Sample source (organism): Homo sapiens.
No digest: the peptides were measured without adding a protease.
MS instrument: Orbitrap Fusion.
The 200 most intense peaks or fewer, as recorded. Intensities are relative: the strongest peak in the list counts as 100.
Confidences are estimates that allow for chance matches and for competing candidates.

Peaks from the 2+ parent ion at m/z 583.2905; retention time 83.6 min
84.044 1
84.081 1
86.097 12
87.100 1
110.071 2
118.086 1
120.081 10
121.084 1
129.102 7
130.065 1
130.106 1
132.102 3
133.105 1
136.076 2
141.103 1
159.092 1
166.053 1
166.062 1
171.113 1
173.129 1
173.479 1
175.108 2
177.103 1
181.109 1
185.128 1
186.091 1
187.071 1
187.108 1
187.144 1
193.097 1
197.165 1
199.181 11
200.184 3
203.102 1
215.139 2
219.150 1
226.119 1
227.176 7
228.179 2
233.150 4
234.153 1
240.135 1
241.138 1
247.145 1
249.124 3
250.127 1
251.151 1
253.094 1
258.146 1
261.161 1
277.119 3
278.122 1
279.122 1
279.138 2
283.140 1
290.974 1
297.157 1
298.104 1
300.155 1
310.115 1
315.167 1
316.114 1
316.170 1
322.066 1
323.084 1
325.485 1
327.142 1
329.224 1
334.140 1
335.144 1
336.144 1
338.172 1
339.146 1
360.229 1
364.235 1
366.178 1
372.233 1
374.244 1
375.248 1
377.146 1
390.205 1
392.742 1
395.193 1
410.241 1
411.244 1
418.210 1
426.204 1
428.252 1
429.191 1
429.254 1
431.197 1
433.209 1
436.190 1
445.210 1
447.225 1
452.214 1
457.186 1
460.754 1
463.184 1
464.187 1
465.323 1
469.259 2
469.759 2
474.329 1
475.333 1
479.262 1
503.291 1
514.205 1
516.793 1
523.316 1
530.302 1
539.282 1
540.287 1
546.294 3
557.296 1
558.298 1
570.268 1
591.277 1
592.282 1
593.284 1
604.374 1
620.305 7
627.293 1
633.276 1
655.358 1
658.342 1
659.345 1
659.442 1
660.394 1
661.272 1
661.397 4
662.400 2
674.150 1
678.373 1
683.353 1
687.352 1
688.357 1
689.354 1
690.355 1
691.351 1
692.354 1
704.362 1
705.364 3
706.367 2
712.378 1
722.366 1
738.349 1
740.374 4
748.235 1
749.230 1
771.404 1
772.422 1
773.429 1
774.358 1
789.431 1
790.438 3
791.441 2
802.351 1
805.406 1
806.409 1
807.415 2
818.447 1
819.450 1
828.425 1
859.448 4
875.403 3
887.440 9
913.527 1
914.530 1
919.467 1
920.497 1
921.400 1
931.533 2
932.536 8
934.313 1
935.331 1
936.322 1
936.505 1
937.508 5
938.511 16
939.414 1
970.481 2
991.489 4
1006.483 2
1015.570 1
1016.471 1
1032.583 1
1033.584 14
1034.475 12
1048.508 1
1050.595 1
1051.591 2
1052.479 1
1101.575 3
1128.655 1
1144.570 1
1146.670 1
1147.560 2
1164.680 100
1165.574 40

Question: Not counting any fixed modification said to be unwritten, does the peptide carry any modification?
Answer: Yes, as follows: oxidation on M9.

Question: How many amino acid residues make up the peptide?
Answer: Residues: 10.

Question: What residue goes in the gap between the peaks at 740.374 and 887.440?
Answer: The observed gap, 147.066, agrees with the residue mass of phenylalanine (F), 147.068.

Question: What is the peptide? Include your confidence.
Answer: IIHDGFGFM[Oxidation]L [99%]

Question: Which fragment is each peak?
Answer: 86.10: imm(L/I); 87.10: imm(L/I) iso1; 110.07: imm(H); 120.08: imm(F); 121.08: imm(F) iso1; 132.10: y1; 133.11: y1 iso1; 199.18: a2; 200.18: a2 iso1; 215.14: y2-CH4SO; 227.18: b2; 228.18: b2 iso1; 279.14: y2; 310.12: internal-HDG; 364.24: b3; 366.18: internal-IHD; 377.15: internal-DGFG; 426.20: y3; 457.19: internal-HDGF; 479.26: b4; 655.36: a6; 683.35: b6; 712.38: a7; 722.37: b7-H2O; 738.35: y7-CH4SO; 740.37: b7; 802.35: y7; 859.45: a8; 875.40: y8-CH4SO; 887.44: b8; 921.40: y8-H2O; 939.41: y8; 970.48: b9-CH4SO; 1006.48: a9; 1016.47: b9-H2O; 1034.48: b9; 1052.48: y9; 1165.57: p
Another precursor seems to contribute: LLFEGEKITI [z=2] - 233.15: y2; 374.24: b3; 474.33: y4; 503.29: b4; 660.39: y6; 689.35: b6; 789.43: y7; 936.51: y8